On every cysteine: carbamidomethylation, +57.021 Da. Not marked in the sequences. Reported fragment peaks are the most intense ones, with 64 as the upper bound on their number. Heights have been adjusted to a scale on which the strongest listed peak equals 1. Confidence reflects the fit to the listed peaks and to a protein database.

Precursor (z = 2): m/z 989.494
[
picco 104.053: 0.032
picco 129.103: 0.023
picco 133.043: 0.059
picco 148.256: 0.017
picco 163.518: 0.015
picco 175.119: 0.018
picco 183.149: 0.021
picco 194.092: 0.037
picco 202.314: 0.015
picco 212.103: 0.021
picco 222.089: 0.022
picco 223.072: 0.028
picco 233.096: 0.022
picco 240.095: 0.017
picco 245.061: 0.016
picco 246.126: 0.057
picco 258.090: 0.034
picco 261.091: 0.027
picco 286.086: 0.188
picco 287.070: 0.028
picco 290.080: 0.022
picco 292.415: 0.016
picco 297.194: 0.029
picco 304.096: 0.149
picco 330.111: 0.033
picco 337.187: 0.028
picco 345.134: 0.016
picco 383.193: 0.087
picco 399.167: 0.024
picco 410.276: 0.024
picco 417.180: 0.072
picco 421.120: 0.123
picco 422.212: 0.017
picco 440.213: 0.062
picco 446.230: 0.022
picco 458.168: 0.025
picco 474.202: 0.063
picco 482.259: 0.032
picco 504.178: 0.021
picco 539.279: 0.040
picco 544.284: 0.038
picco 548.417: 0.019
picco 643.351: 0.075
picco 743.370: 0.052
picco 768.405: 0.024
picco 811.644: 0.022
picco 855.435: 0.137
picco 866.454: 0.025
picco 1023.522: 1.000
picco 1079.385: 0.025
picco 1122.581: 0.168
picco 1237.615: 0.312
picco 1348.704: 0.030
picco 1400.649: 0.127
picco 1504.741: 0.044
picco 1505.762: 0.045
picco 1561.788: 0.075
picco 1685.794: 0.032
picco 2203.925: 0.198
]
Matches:
1) [+42.0106]-NM[+15.9949]IGPGIDVPAPDVNTGPR (90%)
PTMs: acetylation on the N-terminus and oxidation on M2
Cleavages seen: 10 of 18
From protein: Glutamate dehydrogenase (bb8, Q9VCN3)
Position in protein: 192-210
Species: Drosophila melanogaster
Neutral mass: 1976.973 Da
Order taken from the database: N1-M2, P5-I7, P10-A11, P12-D13, N15-P18
Peak identities: 175.12 = y1, 544.28 = y5, 643.35 = y6, 855.44 = y8, 1023.52 = y10, 1122.58 = y11, 1237.62 = y12, 1561.79 = y16, 304.10 = b2, 417.18 = b3, 474.20 = b4, 286.09 = b2-18, 287.07 = b2-17, 399.17 = b3-18, 212.10 = int(GPG), 383.19 = int(PGID), 482.26 = int(PGIDV), 104.05 = immonium M

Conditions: The sample originates from Drosophila melanogaster. Sample details: strain: w1118; material: sperm from seminal vesicles; time: 7 days old; medium: cornmeal medium. The peptides come from proteins digested with trypsin. Mass spectrometer used: Q Exactive.